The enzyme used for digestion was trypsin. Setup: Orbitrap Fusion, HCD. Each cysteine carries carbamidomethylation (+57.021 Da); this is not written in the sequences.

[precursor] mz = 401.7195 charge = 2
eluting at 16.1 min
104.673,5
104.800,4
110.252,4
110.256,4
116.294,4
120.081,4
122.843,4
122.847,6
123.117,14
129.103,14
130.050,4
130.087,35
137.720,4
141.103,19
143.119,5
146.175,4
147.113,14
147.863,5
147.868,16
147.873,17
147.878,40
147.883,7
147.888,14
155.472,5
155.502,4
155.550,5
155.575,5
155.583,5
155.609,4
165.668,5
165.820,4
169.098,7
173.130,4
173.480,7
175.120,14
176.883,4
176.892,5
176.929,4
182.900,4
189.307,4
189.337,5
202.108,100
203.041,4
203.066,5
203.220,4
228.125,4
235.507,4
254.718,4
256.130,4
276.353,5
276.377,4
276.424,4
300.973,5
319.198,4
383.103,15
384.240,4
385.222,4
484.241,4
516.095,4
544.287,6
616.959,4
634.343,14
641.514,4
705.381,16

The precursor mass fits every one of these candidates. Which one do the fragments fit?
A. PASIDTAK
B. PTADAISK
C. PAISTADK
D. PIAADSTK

PASIDTAK, listed as A. The b and y ions that match come to 7 for A, 2 for B, 4 for C and 2 for D.

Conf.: secure, 98%
Identified fragments: 130.087: y1-NH3, 141.103: a2, 705.381: y7, 129.103: y1-H2O, 147.113: y1, 634.343: y6, 169.098: b2, 319.198: y3, 256.130: b3, 484.241: b5